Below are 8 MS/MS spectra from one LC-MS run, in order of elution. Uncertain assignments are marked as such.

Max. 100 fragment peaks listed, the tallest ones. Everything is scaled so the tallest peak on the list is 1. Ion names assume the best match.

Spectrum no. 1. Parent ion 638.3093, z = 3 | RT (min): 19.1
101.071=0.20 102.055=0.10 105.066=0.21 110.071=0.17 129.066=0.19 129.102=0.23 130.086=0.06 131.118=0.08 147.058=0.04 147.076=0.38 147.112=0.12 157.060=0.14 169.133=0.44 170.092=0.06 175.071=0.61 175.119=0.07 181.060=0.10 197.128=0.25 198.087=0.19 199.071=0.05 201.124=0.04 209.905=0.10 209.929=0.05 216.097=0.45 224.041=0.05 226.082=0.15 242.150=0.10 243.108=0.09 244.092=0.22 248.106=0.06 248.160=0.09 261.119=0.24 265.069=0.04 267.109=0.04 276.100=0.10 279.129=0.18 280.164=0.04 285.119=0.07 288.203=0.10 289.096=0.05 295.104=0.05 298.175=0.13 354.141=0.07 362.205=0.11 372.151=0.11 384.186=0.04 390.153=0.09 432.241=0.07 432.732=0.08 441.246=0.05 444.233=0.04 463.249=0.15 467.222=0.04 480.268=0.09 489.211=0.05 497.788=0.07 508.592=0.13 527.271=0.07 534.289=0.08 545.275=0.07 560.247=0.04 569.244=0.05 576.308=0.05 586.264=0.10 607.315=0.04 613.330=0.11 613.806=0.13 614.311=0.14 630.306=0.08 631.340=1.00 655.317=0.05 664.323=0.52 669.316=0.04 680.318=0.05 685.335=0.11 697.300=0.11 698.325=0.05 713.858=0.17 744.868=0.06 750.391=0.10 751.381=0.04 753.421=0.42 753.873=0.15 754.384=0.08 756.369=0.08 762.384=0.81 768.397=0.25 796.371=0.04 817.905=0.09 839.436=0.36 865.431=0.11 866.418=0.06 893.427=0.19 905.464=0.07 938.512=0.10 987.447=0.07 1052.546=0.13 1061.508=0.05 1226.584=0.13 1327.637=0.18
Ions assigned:
101.071 imm Q
110.071 imm H
129.102 y1-H2O
130.086 y1-NH3
147.076 a2
147.112 y1
157.060 b2-H2O
169.133 int. PV-CO
175.071 b2
197.128 int. PV
198.087 int. SQ-H2O
201.124 int. VT
216.097 int. SQ
244.092 b3-H2O
248.106 int. TC[+71.0371]-CO
248.160 y2
276.100 int. TC[+71.0371]
280.164 int. PVT-H2O
289.096 int. C[+71.0371]N
298.175 int. PVT
362.205 y3
372.151 b4-H2O
384.186 int. PATN
463.249 y4
489.211 int. VTC[+71.0371]N
534.289 y5
586.264 int. PVTC[+71.0371]N
613.330 y6-H2O
613.806 y11^2+
614.311 y6-NH3
631.340 y6
655.317 y12-H2O^2+
664.323 y12^2+
669.316 b7-H2O
685.335 int. PVTC[+71.0371]NV
713.858 y13^2+
750.391 y7-H2O
753.873 y14-NH3^2+
762.384 y14^2+
768.397 y7
817.905 y15-NH3^2+
839.436 y8
938.512 y9
1052.546 y10
1226.584 y11
1327.637 y12
Likeliest peptide: SSSQPVTC[+71.0371]NVAHPATNTK, 90%

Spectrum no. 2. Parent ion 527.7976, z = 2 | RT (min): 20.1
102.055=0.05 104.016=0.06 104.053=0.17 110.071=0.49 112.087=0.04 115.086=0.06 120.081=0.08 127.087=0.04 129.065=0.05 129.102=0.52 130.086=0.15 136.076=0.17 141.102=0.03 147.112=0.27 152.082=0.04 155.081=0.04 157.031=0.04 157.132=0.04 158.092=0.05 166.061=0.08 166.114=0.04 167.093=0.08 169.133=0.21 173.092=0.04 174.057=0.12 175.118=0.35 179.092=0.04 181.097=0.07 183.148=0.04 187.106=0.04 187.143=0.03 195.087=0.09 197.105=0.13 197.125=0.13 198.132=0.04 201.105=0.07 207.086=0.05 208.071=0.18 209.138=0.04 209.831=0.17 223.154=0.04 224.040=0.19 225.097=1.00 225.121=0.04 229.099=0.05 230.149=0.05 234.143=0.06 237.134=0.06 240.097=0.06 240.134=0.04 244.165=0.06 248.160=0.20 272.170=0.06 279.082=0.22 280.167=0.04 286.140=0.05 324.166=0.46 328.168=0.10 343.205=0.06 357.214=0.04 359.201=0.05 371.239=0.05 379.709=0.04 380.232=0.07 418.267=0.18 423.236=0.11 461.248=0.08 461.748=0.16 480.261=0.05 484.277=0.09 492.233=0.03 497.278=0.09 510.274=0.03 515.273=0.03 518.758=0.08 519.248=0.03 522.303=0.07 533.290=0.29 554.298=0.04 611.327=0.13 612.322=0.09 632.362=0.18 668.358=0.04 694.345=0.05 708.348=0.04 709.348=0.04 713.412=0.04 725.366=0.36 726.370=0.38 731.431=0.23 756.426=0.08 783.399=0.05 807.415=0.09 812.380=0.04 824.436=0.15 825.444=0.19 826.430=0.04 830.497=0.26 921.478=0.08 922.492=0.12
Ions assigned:
110.071 imm H
129.102 y1-H2O
130.086 y1-NH3
147.112 y1
197.105 a2
207.086 b2-H2O
225.097 b2
230.149 y2-H2O
248.160 y2
286.140 int. N[Deamidated]GI
324.166 b3
357.214 y7-H2O^2+
418.267 y4
423.236 b4
484.277 y9^2+
515.273 y5-H2O
522.303 b5
533.290 y5
632.362 y6
694.345 b7
713.412 y7-H2O
731.431 y7
830.497 y8
Likeliest peptide: SHVVVN[Deamidated]GITK, 99%
Modifications: deamidation on N6; Explained intensity: 43%; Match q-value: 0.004

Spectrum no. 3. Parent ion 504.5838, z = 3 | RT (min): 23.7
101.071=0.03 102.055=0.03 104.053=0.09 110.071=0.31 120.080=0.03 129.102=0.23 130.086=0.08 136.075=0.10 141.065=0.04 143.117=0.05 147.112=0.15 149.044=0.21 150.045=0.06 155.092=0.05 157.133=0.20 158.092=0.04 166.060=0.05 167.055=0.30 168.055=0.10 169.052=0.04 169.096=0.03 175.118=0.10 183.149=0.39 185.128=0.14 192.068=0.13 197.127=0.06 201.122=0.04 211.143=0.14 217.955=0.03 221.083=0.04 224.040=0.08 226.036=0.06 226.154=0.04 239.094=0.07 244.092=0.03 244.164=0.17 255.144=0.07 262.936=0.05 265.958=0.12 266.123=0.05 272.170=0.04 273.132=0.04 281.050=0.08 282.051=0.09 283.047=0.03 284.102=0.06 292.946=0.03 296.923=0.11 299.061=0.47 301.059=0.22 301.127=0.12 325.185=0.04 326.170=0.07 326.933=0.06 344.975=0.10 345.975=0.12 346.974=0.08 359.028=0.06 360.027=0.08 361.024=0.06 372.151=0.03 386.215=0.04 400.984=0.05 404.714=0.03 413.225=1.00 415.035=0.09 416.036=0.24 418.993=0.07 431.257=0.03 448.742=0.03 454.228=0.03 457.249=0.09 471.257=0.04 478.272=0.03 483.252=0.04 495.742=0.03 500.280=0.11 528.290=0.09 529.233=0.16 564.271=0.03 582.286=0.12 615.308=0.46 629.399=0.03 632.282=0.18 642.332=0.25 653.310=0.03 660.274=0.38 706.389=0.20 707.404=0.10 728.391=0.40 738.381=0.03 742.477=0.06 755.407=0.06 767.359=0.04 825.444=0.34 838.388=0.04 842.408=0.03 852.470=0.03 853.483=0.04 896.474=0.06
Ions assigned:
102.055 imm E
104.053 imm M
158.092 y1-NH3
175.118 y1
255.144 y2-NH3
272.170 y2
386.215 y3
457.249 y4
528.290 y5
529.233 b5
632.282 a6
642.332 y6
660.274 b6
738.381 y7-NH3
755.407 y7
852.470 y8
Likeliest peptide: RGEEGMPLNAANPR, 90%
Modifications: none; Explained intensity: 15%; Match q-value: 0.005

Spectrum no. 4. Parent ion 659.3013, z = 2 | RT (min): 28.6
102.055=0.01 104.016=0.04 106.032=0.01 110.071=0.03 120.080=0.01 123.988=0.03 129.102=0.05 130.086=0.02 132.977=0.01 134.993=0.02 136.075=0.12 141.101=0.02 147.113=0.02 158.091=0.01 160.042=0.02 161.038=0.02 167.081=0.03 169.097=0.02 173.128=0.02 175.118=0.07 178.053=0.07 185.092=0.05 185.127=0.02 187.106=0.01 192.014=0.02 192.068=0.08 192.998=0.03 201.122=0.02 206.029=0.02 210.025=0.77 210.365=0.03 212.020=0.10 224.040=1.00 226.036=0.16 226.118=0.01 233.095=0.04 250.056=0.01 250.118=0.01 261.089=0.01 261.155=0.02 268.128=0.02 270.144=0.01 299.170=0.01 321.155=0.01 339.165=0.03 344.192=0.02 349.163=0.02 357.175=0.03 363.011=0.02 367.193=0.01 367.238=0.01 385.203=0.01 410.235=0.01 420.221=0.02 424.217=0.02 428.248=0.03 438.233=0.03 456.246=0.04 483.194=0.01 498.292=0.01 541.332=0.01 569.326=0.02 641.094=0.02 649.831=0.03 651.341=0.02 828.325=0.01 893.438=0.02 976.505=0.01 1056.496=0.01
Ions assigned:
102.055 a1
129.102 y1-H2O
130.086 y1-NH3
136.075 imm Y
147.113 y1
233.095 a2
261.089 b2
261.155 y2
424.217 y3
651.341 y5
893.438 y8
1056.496 y9
Likeliest peptide: EMYGNANLYNK picked at isotope +1, 80%

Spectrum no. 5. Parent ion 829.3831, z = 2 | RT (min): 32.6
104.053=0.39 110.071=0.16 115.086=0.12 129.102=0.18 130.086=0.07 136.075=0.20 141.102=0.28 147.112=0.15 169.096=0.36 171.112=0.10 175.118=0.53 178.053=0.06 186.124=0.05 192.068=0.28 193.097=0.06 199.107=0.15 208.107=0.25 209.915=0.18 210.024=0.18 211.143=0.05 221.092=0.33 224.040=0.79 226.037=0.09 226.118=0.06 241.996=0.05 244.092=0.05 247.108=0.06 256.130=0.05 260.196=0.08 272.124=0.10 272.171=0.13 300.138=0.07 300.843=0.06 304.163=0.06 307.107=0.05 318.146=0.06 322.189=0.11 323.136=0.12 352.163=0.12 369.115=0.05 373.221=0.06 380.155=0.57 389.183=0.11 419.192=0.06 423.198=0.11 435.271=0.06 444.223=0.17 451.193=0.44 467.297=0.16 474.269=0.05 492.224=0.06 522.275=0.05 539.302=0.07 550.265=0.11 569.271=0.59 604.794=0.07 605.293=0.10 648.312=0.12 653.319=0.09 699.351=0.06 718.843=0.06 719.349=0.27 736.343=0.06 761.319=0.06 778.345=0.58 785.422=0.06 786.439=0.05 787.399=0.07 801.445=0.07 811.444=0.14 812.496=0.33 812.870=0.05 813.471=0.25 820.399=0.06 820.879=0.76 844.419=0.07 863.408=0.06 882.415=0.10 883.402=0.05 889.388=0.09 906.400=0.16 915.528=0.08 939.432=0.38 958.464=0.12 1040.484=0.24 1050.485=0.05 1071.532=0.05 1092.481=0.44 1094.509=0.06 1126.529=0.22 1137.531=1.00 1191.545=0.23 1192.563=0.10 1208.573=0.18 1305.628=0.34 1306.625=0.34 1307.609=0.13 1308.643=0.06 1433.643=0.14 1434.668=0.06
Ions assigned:
104.053 imm M
136.075 imm Y
175.118 y1
193.097 a2
221.092 b2
256.130 int. PTG
272.171 y2
300.138 int. MPA
373.221 y3
419.192 int. PTGY
474.269 y4
569.271 y10^2+
604.794 y11^2+
605.293 y11^2+ iso1
648.312 y5
653.319 y12^2+
718.843 y13^2+
719.349 y6
882.415 y7
939.432 y8
1040.484 y9
1137.531 y10
1191.545 y11-NH3
1208.573 y11
1305.628 y12
1306.625 y12 iso1
Likeliest peptide: YGMPAPTGYAC[+71.0371]TTPR picked at isotope +1, 90%

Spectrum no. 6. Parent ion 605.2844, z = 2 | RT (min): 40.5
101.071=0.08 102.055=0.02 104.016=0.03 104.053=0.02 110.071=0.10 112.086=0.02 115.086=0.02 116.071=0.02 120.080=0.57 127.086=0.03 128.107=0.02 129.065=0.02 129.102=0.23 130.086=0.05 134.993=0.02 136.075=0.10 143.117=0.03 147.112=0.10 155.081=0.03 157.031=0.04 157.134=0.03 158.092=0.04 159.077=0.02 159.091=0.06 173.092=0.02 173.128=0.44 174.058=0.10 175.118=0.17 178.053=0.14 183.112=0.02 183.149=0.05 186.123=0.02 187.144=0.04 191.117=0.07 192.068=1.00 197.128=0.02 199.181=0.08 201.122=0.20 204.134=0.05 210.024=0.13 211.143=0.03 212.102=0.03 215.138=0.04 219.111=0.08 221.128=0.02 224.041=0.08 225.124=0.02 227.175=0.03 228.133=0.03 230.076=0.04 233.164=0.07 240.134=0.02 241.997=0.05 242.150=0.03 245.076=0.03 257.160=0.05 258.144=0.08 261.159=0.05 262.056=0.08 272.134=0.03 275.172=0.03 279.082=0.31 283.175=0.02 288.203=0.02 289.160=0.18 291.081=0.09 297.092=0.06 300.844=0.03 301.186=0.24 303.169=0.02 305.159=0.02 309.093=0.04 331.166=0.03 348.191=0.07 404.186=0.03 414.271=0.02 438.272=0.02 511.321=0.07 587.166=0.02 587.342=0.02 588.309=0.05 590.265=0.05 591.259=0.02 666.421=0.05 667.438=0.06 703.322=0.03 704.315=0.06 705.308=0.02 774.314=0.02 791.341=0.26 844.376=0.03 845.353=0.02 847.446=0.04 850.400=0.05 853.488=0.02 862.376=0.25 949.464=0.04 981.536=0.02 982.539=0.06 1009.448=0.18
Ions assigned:
112.086 imm R-NH3
120.080 imm F
158.092 y1-NH3
159.091 imm W
173.128 a2
175.118 y1
183.112 b2-H2O
201.122 b2
272.134 y2-NH3
289.160 y2
348.191 b3
404.186 y3
590.265 y4
704.315 y5
774.314 y6-NH3
791.341 y6
845.353 y7-NH3
862.376 y7
1009.448 y8
Likeliest peptide: SLFASNWDNR, 99%
Modifications: none; Explained intensity: 34%; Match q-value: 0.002

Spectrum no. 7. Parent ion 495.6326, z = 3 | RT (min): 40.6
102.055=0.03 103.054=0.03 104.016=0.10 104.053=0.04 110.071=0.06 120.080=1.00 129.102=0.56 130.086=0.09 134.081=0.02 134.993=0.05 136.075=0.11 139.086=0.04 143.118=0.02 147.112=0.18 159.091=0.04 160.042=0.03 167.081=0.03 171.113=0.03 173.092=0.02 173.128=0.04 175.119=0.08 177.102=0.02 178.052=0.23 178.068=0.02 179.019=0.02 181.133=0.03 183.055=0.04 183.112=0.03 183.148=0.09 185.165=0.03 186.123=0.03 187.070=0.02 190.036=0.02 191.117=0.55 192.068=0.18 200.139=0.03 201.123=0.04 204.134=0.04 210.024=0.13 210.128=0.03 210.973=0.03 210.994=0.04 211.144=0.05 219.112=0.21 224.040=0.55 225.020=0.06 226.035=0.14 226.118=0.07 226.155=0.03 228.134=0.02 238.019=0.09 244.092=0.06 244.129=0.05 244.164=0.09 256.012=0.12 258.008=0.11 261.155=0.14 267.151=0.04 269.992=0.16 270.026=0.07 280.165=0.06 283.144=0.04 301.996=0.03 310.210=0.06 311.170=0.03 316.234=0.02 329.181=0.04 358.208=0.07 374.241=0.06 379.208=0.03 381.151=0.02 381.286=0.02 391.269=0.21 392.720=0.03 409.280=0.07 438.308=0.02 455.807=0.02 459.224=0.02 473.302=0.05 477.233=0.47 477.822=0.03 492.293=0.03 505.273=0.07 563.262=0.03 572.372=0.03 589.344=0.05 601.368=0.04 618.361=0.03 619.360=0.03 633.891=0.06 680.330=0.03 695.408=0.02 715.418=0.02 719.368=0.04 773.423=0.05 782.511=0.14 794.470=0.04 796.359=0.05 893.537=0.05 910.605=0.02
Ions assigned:
120.080 imm F
129.102 y1-H2O
130.086 y1-NH3
147.112 y1
191.117 a2
219.112 b2
244.092 int. AN[Deamidated]G
244.129 y2-NH3
261.155 y2
310.210 int. PIV
374.241 y3
409.280 int. PIVV
438.308 int. KPIV
455.807 y8^2+
473.302 y4
572.372 y5
633.891 y12^2+
782.511 y7
910.605 y8
Likeliest peptide: AFAN[Deamidated]GLKPIVVINK, 95%
Modifications: deamidation on N4; Explained intensity: 40%; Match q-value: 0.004

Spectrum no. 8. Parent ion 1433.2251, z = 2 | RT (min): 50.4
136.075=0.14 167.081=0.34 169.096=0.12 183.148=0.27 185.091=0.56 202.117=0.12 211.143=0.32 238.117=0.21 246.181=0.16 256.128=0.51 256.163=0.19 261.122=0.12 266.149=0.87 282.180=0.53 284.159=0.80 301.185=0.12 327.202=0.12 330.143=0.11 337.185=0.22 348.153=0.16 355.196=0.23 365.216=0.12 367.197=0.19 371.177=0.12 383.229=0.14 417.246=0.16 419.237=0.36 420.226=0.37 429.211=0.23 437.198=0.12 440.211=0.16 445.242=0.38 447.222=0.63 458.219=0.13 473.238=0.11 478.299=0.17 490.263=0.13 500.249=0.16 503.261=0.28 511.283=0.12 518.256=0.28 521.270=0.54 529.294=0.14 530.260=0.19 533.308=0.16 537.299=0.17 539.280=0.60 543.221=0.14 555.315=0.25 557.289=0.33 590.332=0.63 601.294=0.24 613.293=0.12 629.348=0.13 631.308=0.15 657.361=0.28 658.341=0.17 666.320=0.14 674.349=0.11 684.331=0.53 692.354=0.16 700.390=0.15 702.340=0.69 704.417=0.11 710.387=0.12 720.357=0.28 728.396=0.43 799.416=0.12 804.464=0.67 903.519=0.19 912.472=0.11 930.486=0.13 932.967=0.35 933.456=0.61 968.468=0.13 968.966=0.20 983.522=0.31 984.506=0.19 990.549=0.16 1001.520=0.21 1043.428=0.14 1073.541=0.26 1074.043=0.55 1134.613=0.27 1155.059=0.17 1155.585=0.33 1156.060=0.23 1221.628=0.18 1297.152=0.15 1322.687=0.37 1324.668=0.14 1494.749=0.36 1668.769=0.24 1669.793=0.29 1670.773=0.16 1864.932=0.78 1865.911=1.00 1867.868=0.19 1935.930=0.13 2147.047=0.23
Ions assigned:
136.075 imm Y
185.091 b2-H2O
246.181 y2
533.308 y4
590.332 y5
804.464 y7
903.519 y8
990.549 y9
1134.613 y11
Likeliest peptide: TTPPSVYPLAPGC[+71.0371]GDTTGSSVTLGC[+71.0371]LVK picked at isotope +2, 75%

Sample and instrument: The proteins were cleaved with trypsin. The mass spectrometer used for acquisition was Q Exactive HF.